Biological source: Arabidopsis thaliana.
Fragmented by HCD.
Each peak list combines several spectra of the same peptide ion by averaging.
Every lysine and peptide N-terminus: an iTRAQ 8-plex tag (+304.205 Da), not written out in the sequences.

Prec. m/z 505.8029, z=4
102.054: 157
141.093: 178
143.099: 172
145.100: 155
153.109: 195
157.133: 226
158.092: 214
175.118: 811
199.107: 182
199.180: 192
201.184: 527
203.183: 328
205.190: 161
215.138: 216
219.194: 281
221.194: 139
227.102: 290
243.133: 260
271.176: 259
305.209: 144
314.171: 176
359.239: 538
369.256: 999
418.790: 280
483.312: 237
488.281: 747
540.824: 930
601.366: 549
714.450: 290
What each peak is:
369.256 b(1)^2
540.824 b(4)^2
175.118 y(1)
488.281 y(4)
601.366 y(5)
359.239 y(3)
227.102 int PE
714.450 y(6)
418.790 b(2)^2
243.133 int EL
271.176 y(2)-NH3
483.312 b(3)^2
215.138 int EL-CO
158.092 y(1)-NH3
199.107 int PE-CO
314.171 int LEA
102.054 imm E
305.209 cleaved tag
Proposed peptide: KVEDPELLEAIR
Chance of being right: 0.99
Share of listed intensity explained: 74%
From protein: ACT domain-containing protein ACR11 (ACR11, Q9FZ47)
Protein positions: 150-161
Organism: Arabidopsis thaliana
Stretches of unproven order: P5-E6, A10-I11